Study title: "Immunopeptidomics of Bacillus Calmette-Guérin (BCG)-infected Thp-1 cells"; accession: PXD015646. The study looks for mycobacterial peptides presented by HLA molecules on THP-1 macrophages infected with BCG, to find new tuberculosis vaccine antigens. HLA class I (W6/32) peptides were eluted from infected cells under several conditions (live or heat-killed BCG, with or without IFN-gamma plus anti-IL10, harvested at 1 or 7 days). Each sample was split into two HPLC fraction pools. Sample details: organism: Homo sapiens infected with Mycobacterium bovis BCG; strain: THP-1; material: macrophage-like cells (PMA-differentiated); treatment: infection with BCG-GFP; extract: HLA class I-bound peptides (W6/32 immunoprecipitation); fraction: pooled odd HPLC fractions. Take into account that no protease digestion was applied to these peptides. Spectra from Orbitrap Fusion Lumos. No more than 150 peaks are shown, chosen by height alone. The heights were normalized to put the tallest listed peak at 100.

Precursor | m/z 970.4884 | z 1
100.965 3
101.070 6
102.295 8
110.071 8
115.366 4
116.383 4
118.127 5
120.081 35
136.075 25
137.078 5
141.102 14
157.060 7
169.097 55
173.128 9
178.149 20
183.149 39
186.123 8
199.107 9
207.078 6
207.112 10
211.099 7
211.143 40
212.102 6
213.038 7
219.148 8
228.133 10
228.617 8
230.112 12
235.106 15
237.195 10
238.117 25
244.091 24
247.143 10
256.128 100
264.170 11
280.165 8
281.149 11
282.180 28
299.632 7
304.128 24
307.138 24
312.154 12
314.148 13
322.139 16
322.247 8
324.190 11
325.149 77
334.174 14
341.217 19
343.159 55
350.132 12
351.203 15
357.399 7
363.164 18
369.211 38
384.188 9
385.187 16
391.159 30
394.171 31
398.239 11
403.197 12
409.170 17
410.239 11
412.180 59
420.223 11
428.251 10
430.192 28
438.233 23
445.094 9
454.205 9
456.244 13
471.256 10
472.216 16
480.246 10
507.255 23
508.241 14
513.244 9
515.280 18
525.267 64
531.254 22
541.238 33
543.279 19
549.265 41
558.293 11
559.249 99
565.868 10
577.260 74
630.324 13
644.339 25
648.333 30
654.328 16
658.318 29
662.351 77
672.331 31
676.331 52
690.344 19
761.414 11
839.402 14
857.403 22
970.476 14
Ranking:
1) IPASSSFVY | 0.99
Modifications: none
Intensity explained: 43%
Bond coverage: 7 of 8
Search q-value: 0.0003
Source protein: Gigaxonin (GAN, Q9H2C0)
Observed mass: 969.481 Da
Order not fixed by the main ion series: V8-Y9
What each peak is: 120.081 = imm F | 136.075 = imm Y | 137.078 = imm Y isotope | 183.149 = a2 | 211.143 = b2 | 238.117 = int(PAS-H2O) | 256.128 = int(PAS) | 281.149 = y2 | 282.180 = b3 | 304.128 = int(SSF-H2O) | 322.139 = int(SSF) | 334.174 = int(SFV) | 341.217 = a4 | 343.159 = int(PASS) | 351.203 = b4-H2O | 369.211 = b4 | 409.170 = int(SSSF) | 428.251 = a5 | 430.192 = int(PASSS) | 438.233 = b5-H2O | 456.244 = b5 | 515.280 = a6 | 525.267 = b6-H2O | 543.279 = b6 | 577.260 = int(PASSSF) | 662.351 = a7 | 672.331 = b7-H2O | 690.344 = b7 | 857.403 = y8